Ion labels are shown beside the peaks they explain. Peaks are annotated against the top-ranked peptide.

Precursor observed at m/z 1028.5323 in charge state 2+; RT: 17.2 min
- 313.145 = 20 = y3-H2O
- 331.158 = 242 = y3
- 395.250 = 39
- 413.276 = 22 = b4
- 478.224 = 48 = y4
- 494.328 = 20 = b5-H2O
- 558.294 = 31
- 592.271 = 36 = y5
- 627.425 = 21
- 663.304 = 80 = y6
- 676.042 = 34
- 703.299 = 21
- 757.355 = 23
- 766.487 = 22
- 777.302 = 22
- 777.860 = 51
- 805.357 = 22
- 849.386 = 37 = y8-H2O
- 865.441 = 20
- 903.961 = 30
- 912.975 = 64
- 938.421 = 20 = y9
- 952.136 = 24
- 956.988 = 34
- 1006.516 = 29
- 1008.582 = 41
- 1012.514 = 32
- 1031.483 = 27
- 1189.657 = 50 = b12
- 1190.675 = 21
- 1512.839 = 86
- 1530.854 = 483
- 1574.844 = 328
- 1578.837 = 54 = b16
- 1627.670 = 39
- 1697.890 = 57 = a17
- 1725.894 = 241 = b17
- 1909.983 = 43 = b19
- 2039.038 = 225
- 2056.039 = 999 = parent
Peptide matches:
* VLLSVLGNHQGAGFANFPSQ (high, 90%)
Calculated mass: 2055.0538 Da
Precursor mass error: -1.8 ppm
Explained intensity: 53%
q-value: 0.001
Measured neutral mass: 2055.050 Da
Specificity: one end was not made by the enzyme
Residues whose order the peaks leave open: V1-S4, V5-G11, G13-F14, P18-S19

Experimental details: The protein sample was treated with trypsin for digestion. Spectra were acquired by CID fragmentation; the instrument was timsTOF Pro.